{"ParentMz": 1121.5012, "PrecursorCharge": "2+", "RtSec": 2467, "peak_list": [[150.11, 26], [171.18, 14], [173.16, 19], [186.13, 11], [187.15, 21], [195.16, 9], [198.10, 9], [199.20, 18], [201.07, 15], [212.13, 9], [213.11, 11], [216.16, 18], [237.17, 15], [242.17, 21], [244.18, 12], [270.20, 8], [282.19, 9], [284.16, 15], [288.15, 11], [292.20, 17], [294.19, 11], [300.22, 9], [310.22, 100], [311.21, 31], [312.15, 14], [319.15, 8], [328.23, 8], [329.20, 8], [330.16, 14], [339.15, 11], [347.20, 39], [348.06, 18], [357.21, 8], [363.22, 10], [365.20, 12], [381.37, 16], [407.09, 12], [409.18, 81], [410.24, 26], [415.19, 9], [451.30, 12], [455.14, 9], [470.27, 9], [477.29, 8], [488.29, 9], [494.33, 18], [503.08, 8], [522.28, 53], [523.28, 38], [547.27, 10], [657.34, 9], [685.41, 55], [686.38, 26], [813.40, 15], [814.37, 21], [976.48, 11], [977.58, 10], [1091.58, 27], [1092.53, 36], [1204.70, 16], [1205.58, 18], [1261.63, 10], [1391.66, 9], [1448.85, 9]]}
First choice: DGHVLYQYDLGEGETSLQSM [99%]
Elemental formula: C96H144N24O36S | Calculated mass: 2240.9896 Da | Error: -0.8 ppm | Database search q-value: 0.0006 | Species: Apis mellifera | Neutral mass: 2240.988 Da | Specificity: one end was not made by the enzyme
Interpreted peaks: 150.11 (y1) | 173.16 (b2) | 237.17 (y2) | 282.19 (a3) | 292.20 (b3-H2O) | 310.22 (b3) | 347.20 (y3-H2O) | 365.20 (y3) | 381.37 (a4) | 409.18 (b4) | 410.24 (b4 isotope) | 494.33 (a5) | 522.28 (b5) | 657.34 (a6) | 685.41 (b6) | 686.38 (b6 isotope) | 813.40 (b7) | 976.48 (b8) | 1091.58 (b9) | 1204.70 (b10) | 1261.63 (b11)

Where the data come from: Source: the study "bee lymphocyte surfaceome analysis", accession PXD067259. Species sampled: Apis mellifera. The study maps the cell surface proteome (surfaceome) of honey bee hemocytes to catalogue proteins that mediate immune cell interactions. Hemocytes were shaved with trypsin to release surface peptides, which were analysed by shotgun proteomics alongside transcriptomics. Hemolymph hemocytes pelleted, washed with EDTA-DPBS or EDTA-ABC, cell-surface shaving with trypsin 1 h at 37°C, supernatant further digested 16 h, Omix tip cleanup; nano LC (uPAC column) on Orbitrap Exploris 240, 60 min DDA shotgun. Sample details: material: hemocytes; extract: cell-surface tryptic shaving peptides. Digestion: trypsin. MS2 spectra: HCD, acquired on Orbitrap Exploris 240. MS2 resolution: low (0.5 m/z tolerance).